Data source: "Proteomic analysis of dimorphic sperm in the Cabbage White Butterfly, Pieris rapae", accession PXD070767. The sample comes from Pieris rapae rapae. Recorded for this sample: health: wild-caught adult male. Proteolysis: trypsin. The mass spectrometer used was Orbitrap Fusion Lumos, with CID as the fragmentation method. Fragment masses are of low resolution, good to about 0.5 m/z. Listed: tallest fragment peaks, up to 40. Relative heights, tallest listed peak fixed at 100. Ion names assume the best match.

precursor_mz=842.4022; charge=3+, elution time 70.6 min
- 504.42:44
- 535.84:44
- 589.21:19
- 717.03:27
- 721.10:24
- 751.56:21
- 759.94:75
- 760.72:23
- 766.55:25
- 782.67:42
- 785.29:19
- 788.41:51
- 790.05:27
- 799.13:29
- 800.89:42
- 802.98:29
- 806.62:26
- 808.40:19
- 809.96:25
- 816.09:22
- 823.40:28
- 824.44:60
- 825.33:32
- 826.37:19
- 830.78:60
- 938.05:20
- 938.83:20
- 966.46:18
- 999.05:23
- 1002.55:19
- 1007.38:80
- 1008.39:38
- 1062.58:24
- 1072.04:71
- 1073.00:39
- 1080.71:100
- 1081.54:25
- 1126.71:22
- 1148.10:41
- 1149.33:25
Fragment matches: 589.21 y4, 823.40 y6 +YA, 504.42 y8++ +PS, 1148.10 y21++, 759.94 b15++, 808.40 b16++ +P, 535.84 b11-H2O++, 1007.38 y8 or y18++
Interpretation: ETSPPAAHVVVDADEPSYAWVER
Confidence: toss-up, 60%
Neutral mass: 2524.185 Da